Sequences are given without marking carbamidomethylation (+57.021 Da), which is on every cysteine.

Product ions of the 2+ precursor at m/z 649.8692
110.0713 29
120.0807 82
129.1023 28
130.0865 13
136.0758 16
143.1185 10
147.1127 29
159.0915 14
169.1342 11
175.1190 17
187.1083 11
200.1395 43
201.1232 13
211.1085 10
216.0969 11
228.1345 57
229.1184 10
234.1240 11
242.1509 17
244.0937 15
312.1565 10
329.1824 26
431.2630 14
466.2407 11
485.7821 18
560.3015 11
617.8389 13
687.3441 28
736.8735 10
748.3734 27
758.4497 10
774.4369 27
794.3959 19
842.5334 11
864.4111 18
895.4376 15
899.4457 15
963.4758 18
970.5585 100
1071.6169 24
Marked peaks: no ion series assigned
Best candidate: none found
Measured neutral mass: 1297.724 Da

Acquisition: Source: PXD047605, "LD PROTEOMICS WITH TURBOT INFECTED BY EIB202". Sample source (organism): Scophthalmus maximus. Conditions of this sample: material: liver lipid droplets; time: 48 hours post-injection; treatment: PBS injection (control). Peptides were generated by digestion with trypsin. Instrument and fragmentation method: Q Exactive HF, HCD.